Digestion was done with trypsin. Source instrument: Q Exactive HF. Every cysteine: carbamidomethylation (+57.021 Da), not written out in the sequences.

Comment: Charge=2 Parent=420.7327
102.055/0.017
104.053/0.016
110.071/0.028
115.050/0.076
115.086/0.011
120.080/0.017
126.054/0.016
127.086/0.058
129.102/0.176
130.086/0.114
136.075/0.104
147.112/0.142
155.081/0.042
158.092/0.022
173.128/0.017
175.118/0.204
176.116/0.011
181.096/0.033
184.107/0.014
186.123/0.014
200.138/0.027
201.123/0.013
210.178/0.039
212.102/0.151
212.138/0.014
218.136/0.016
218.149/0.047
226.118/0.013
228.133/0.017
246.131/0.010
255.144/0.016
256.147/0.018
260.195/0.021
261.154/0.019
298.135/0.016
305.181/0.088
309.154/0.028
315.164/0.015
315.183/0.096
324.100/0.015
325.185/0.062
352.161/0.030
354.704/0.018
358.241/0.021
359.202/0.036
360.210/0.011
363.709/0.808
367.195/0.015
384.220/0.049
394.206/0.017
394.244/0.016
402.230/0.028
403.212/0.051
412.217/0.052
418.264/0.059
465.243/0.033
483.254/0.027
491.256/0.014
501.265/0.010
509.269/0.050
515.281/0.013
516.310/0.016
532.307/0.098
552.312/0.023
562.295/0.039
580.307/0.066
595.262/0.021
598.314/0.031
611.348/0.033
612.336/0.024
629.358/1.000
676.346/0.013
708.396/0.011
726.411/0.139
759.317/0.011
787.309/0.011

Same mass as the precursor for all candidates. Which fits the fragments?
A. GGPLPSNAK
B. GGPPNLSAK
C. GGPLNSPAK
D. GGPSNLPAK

B, GGPPNLSAK.

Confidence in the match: confident
Peak assignments: 115.050 (b_2) | 127.086 (internal-GP-28) | 129.102 (y_1-18) | 130.086 (y_1-17) | 147.112 (y_1) | 155.081 (internal-GP) | 184.107 (a_3) | 200.138 (y_2-18) | 201.123 (y_2-17) | 212.102 (b_3) | 218.149 (y_2) | 228.133 (internal-NL) | 305.181 (y_3) | 309.154 (b_4) | 315.164 (internal-NLS) | 315.183 (y_6^2) | 325.185 (internal-PNL) | 354.704 (y_7-18^2) | 363.709 (y_7^2) | 412.217 (precursor-17^2) | 418.264 (y_4) | 483.254 (internal-PNLSA) | 509.269 (internal-PPNLS) | 515.281 (y_5-17) | 532.307 (y_5) | 580.307 (internal-PPNLSA) | 611.348 (y_6-18) | 612.336 (y_6-17) | 629.358 (y_6) | 708.396 (y_7-18) | 726.411 (y_7)